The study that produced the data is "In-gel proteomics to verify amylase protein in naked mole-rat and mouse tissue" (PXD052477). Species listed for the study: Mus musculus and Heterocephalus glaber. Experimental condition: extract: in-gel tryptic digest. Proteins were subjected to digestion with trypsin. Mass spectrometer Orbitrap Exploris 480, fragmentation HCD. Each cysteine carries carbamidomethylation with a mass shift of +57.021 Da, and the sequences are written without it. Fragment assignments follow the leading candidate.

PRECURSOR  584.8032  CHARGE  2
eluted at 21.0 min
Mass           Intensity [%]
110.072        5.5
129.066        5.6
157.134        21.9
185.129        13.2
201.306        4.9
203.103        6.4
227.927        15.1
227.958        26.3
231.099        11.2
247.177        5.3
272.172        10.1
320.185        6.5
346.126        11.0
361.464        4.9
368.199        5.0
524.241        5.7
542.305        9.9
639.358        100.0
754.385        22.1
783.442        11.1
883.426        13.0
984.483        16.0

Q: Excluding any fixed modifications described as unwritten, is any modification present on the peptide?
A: No, there is none to report.

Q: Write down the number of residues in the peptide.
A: Length: 11 residues.

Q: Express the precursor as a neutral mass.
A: That works out to 1167.592 Da: (m/z − 1.00728) × 2.

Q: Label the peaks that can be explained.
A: 272.172 y2 | 542.305 y5 | 639.358 y6 | 320.185 y6(2+) | 754.385 y7 | 883.426 y8 | 984.483 y9 | 185.129 b2 | 157.134 a2 | 203.103 internal TE-CO | 231.099 internal TE | 346.126 internal TED

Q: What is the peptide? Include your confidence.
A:
1. ALTEDPAAQPR (confidence 0.99)